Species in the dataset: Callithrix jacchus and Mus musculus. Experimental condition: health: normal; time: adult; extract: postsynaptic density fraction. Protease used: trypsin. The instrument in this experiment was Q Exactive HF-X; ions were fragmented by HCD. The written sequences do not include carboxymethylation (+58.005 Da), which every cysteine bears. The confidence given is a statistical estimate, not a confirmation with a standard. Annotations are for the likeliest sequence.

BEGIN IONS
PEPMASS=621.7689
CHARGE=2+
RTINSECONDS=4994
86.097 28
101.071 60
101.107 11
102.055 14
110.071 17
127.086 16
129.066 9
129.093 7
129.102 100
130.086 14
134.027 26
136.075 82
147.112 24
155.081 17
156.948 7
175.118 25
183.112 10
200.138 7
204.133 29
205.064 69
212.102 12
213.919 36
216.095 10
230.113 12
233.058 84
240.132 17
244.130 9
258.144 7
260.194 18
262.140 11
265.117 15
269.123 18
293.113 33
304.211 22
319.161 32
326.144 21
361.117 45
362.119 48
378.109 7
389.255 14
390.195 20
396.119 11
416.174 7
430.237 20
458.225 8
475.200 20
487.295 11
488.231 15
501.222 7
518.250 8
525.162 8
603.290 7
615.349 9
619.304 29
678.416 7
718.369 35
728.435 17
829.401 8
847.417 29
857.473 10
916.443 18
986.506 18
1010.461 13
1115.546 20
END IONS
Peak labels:
101.07: imm Q
101.11: imm K
102.06: imm E
129.10: y1-H2O
130.09: y1-NH3
134.03: a1
136.08: imm Y
147.11: y1
204.13: y2
205.06: a2
233.06: b2
319.16: y3
378.11: b3-H2O
390.20: y4
396.12: b3
416.17: TQAN[Deamidated] internal
458.23: EVTQ internal
501.22: y5-NH3
518.25: y5
525.16: b4
619.30: y6
718.37: y7
829.40: y8-H2O
847.42: y8
1010.46: y9
Candidate peptides: {"CAYEVTQAN[Deamidated]GK": "99%"}
Modified residues: deamidation on N9
Chemical formula: C51H79N13O21S
Bonds covered: 9 of 10
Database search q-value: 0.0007
Order taken from the database: C1-A2